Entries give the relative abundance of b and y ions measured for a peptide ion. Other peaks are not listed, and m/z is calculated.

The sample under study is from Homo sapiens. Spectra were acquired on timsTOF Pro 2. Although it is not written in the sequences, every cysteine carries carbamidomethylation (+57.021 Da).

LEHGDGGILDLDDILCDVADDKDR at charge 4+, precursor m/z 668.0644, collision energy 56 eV
175.119 66 y1
243.134 32 b2
290.146 47 y2
380.193 47 b3
418.241 94 y3
437.214 58 b4
533.268 53 y4
547.233 80 y9²⁺
603.775 68 y10²⁺
609.263 46 b6
666.284 76 b7
717.830 100 y12²⁺
719.332 44 y6
779.368 9 b8
818.400 49 y7
892.452 43 b9
933.427 37 y8
1007.479 52 b10
1093.458 44 y9
1120.563 40 b11
1206.542 41 y10
1350.617 25 b13
1549.680 39 y13

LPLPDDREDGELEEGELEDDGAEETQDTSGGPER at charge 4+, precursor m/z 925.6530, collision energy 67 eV
211.144 31 b2
324.228 29 b3
352.172 5 y7²⁺
401.214 47 y3
421.281 12 b4
458.236 19 y4
473.715 27 y9²⁺
515.257 27 y5
524.239 22 y10²⁺
536.308 25 b5
554.767 39 b10²⁺
602.289 72 y6
619.288 46 b11²⁺
651.335 12 b6
653.281 13 y12²⁺
675.830 29 b12²⁺
688.800 16 y13²⁺
703.337 100 y7
717.311 23 y14²⁺
740.352 35 b13²⁺
804.873 27 b14²⁺
807.436 12 b7
818.364 72 y8
832.338 31 y16²⁺
833.384 29 b15²⁺
897.905 54 b16²⁺
936.479 20 b8
946.422 25 y9
954.447 28 b17²⁺
1018.968 29 b18²⁺
1047.470 29 y10
1051.505 20 b9
1076.482 25 b19²⁺
1133.995 24 b20²⁺
1162.506 25 b21²⁺
1176.513 16 y11
1198.025 22 b22²⁺
1237.570 13 b11
1262.546 12 b23²⁺
1296.539 25 y24²⁺
1305.555 43 y12
1350.654 23 b12
1377.591 23 b25²⁺
1433.614 14 y14
1479.696 9 b13
1499.134 18 b27²⁺
1548.641 15 y15
1663.668 16 y16
1794.803 20 b16
1907.887 9 b17

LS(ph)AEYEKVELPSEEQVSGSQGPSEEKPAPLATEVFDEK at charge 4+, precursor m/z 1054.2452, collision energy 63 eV
276.155 16 y2
281.090 22 b2
352.127 30 b3
391.182 86 y3
481.169 3 b4
538.251 92 y4
574.795 52 y10²⁺
621.786 28 b10²⁺
637.319 34 y5
644.233 23 b5
658.840 45 y12²⁺
670.313 17 b11²⁺
722.888 40 y13²⁺
766.362 29 y6
773.275 17 b6
778.350 33 b13²⁺
787.409 3 y14²⁺
842.871 16 b14²⁺
867.409 52 y7
895.446 17 y16²⁺
901.370 18 b7
906.901 49 b15²⁺
938.447 19 y8
943.973 12 y17²⁺
956.435 59 b16²⁺
972.483 42 y18²⁺
999.951 15 b17²⁺
1000.439 12 b8
1028.462 35 b18²⁺
1036.513 15 y19²⁺
1071.978 34 b19²⁺
1080.029 20 y20²⁺
1108.540 27 y21²⁺
1129.481 34 b9
1136.007 13 b20²⁺
1148.583 32 y10
1152.056 100 y22²⁺
1164.518 21 b21²⁺
1201.590 45 y23²⁺
1219.620 3 y11
1242.565 17 b10
1265.619 14 y24²⁺
1316.673 10 y12
1321.081 21 b24²⁺
1330.140 9 y25²⁺
1385.603 22 b25²⁺
1394.662 15 y26²⁺
1426.650 4 b12
1438.178 15 y27²⁺
1444.768 7 y13
1449.650 21 b26²⁺
1486.704 25 y28²⁺
1543.246 11 y29²⁺
1573.811 4 y14
1657.302 15 y31²⁺
1684.735 4 b14
1702.853 12 y15
1812.794 8 b15
1911.862 14 b16
1943.960 3 y18

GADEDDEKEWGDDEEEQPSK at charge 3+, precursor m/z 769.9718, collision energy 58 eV
234.145 75 y2
244.093 98 b3
331.198 80 y3
459.256 69 y4
588.299 50 y5
717.341 24 y6
788.842 69 y13²⁺
846.384 61 y7
910.876 90 y15²⁺
961.411 61 y8
989.369 100 b9
1032.911 94 y17²⁺
1076.438 29 y9
1090.425 65 y18²⁺
1133.459 60 y10
1319.539 11 y11
1448.581 49 y12

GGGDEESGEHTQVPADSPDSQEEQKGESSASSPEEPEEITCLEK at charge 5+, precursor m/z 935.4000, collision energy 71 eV
276.155 45 y2
287.099 30 b4
389.239 55 y3
416.141 27 b5
545.184 35 b6
549.270 73 y4
559.774 100 y9²⁺
592.726 80 b12²⁺
632.216 17 b7
642.260 60 b13²⁺
650.318 38 y5
689.237 41 b8
690.787 39 b14²⁺
726.305 41 b15²⁺
737.343 35 y12²⁺
763.402 63 y6
780.859 48 y13²⁺
783.819 49 b16²⁺
818.280 14 b9
824.375 6 y14²⁺
827.335 44 b17²⁺
892.444 41 y7
933.375 41 b19²⁺
955.339 30 b10
976.891 29 b20²⁺
1011.446 43 y18²⁺
1021.487 7 y8
1040.920 21 b21²⁺
1056.386 23 b11
1105.441 26 b22²⁺
1118.540 82 y9
1184.445 53 b12
1232.555 19 y22²⁺
1233.992 28 b24²⁺
1247.582 41 y10
1283.513 65 b13
1376.625 5 y11
1380.566 33 b14
1434.587 32 b28²⁺
1451.603 20 b15
1473.678 33 y12
1478.103 18 b29²⁺
1513.622 24 b30²⁺
1560.710 7 y13
1566.630 15 b16
1600.654 14 b32²⁺
1653.662 28 b17
1750.715 5 b18
1865.742 30 b19